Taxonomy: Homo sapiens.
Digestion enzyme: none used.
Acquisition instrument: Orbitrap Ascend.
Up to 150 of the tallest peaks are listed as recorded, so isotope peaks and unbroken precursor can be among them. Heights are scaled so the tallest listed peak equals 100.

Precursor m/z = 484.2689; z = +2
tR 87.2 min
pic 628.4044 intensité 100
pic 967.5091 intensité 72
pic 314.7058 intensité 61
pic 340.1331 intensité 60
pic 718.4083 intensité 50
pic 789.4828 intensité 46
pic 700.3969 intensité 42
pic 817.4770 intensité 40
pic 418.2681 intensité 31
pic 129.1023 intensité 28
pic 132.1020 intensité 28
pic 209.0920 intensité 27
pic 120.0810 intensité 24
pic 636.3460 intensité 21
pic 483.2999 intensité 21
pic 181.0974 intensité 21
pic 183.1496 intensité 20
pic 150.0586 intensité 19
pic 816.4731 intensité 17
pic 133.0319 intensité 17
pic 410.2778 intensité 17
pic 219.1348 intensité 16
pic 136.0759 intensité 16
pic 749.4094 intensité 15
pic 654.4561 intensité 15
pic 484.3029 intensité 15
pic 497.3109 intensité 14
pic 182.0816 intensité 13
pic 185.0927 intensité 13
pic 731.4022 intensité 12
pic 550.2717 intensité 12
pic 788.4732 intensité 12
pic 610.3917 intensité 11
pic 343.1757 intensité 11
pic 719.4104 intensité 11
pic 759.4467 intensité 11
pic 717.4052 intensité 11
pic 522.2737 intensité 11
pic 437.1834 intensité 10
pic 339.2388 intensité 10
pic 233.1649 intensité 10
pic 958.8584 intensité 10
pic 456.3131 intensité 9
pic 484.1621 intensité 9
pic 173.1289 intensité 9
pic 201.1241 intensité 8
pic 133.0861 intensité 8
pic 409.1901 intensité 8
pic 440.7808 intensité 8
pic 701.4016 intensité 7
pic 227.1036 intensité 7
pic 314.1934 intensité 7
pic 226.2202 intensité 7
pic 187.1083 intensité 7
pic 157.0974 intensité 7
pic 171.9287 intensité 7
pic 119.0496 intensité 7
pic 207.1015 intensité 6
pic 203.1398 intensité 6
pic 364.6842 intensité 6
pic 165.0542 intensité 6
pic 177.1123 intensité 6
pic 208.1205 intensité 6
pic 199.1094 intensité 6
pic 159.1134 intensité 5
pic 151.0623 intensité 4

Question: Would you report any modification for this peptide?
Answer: Yes, report cyclisation to pyroglutamate on the N-terminus.

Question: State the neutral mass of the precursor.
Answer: The neutral mass is 966.523 Da, from (m/z − 1.00728) × 2.

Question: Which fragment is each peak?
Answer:
132.1020 y1
181.0974 a2
201.1241 y2-H2O
209.0920 b2
219.1348 y2
314.7058 y6 2+
339.2388 int PLK
340.1331 b3
409.1901 a4
410.2778 int PLKA
418.2681 y4
437.1834 b4
497.3109 int PLKAS
522.2737 a5
550.2717 b5
610.3917 y6-H2O
628.4044 y6
731.4022 b7-H2O
749.4094 b7
759.4467 y7

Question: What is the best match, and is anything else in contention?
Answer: (-17.03)-QPMPLKASL
Reliability: 99%